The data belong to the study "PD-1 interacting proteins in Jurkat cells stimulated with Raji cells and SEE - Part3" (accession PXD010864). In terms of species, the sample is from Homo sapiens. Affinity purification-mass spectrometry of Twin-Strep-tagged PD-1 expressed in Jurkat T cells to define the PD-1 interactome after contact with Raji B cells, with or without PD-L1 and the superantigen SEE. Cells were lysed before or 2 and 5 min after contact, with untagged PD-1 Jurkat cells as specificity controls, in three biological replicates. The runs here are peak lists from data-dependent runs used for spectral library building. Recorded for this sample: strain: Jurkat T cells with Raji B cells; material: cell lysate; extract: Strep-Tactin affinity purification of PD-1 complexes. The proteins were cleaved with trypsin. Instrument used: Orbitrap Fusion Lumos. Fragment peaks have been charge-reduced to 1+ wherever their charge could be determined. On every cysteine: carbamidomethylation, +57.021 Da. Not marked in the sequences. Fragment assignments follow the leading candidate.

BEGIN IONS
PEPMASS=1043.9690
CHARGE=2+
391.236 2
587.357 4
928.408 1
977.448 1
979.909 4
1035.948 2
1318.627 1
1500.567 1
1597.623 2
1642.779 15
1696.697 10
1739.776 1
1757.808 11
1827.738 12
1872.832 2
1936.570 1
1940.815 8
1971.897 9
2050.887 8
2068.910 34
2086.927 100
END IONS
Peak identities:
* 391.236 = y3 +MIK
* 587.357 = y5 +PV
* 1642.779 = y15
* 1757.808 = y16 +D
* 1872.832 = y17 +D
* 1971.897 = y18 +V
* 1500.567 = b14
* 1597.623 = b15 +P
* 1696.697 = b16 +V
* 1827.738 = b17 +M
* 1940.815 = b18 +I
* 928.408 = y17-NH3 2+
* 977.448 = y18-H2O 2+
* 2086.927 = precursor
Leading candidate: DVDDGLQAAEEVGYPVMIK, carrying a calcium ion in place of two protons (+37.947 Da) at an undetermined site
Confidence in the match: fairly high
Close rivals: none
Source protein: Acetyl-CoA carboxylase 1 (ACACA, Q13085); Protein's organism: Homo sapiens; Neutral mass: 2085.923 Da